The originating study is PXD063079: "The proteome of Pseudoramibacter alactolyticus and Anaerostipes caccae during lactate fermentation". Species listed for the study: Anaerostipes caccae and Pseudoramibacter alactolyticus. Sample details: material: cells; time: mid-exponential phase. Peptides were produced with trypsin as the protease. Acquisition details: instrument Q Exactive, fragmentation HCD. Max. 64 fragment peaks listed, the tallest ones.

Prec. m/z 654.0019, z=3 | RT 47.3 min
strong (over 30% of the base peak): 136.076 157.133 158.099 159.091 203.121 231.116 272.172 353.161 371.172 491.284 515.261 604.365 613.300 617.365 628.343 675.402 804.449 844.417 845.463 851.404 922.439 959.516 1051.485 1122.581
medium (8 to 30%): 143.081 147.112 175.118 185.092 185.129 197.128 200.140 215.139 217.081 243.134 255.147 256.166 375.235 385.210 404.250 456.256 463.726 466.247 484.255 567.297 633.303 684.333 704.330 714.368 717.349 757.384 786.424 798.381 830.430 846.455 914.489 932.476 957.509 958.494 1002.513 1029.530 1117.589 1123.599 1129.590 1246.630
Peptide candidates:
- MVPSWLEANQEALSGTVK 99%
Elemental formula: C86H138N22O28S; Error: +3.4 ppm; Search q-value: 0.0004; Protein's organism: Anaerostipes caccae; Neutral mass: 1958.984 Da; Order not shown by the fragments: M1-V2, P3-L6, A8-Q10, G15-V17
Annotation: 147.112 = y1; 159.091 = imm(W); 203.121 = a2; 231.116 = b2; 353.161 = int(PSW-H2O); 371.172 = int(PSW); 404.250 = y4; 484.255 = int(PSWL); 491.284 = y5; 515.261 = y10-NH3²⁺; 604.365 = y6; 613.300 = int(PSWLE); 675.402 = y7; 684.333 = int(PSWLEA); 714.368 = b6; 786.424 = y8-H2O; 804.449 = y8; 914.489 = y9-H2O; 1029.530 = y10-NH3; 1117.589 = y11; 1246.630 = y12